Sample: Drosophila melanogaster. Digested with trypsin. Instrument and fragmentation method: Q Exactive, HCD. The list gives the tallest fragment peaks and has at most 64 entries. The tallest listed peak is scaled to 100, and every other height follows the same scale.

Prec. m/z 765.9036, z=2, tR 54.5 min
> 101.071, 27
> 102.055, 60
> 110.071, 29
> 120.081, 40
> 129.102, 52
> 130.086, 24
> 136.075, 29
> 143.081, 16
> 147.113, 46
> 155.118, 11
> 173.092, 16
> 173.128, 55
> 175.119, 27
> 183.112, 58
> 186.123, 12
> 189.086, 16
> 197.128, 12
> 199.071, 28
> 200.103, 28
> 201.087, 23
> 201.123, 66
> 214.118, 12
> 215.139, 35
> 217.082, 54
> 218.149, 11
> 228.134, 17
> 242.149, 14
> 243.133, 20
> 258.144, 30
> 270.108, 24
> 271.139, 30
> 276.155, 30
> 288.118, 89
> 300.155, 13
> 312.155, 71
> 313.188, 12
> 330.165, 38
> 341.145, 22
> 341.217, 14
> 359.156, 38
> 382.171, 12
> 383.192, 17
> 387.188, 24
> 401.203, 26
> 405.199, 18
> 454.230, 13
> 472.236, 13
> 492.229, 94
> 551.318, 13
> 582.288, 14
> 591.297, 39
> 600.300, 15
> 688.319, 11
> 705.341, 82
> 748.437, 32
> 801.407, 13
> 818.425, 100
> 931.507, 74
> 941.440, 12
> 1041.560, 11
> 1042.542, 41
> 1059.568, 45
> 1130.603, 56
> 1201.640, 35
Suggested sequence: LSEAAQLLNVSEEK (0.99)
Modifications: none | Elemental formula: C65H111N17O25 | Monoisotopic mass: 1529.7937 Da | Error: -0.7 ppm | Matched intensity: 84% | Precursor neutral mass: 1529.793 Da
Ions assigned:
> 101.071, 27 = imm. Q
> 102.055, 60 = imm. E
> 110.071, 29 = ?
> 120.081, 40 = ?
> 129.102, 52 = y1-18
> 130.086, 24 = y1-17
> 136.075, 29 = ?
> 143.081, 16 = internal AA
> 147.113, 46 = y1
> 155.118, 11 = ?
> 173.092, 16 = internal EA-28
> 173.128, 55 = a2
> 175.119, 27 = ?
> 183.112, 58 = b2-18
> 186.123, 12 = internal NV-28
> 189.086, 16 = internal SE-28
> 197.128, 12 = ?
> 199.071, 28 = internal SE-18
> 200.103, 28 = internal AQ
> 201.087, 23 = internal EA
> 201.123, 66 = b2
> 214.118, 12 = internal NV
> 215.139, 35 = ?
> 217.082, 54 = internal SE
> 218.149, 11 = ?
> 228.134, 17 = internal LN
> 242.149, 14 = internal QL
> 243.133, 20 = ?
> 258.144, 30 = y2-18
> 270.108, 24 = internal SEA-18
> 271.139, 30 = internal AAQ
> 276.155, 30 = y2
> 288.118, 89 = internal SEA
> 300.155, 13 = ?
> 312.155, 71 = b3-18
> 313.188, 12 = internal AQL
> 330.165, 38 = b3
> 341.145, 22 = ?
> 341.217, 14 = internal LLN
> 359.156, 38 = internal SEAA
> 382.171, 12 = ?
> 383.192, 17 = b4-18
> 387.188, 24 = y3-18
> 401.203, 26 = b4
> 405.199, 18 = y3
> 454.230, 13 = b5-18
> 472.236, 13 = b5
> 492.229, 94 = y4
> 551.318, 13 = ?
> 582.288, 14 = b6-18
> 591.297, 39 = y5
> 600.300, 15 = b6
> 688.319, 11 = y6-17
> 705.341, 82 = y6
> 748.437, 32 = ?
> 801.407, 13 = ?
> 818.425, 100 = y7
> 931.507, 74 = y8
> 941.440, 12 = ?
> 1041.560, 11 = y9-18
> 1042.542, 41 = y9-17
> 1059.568, 45 = y9
> 1130.603, 56 = y10
> 1201.640, 35 = y11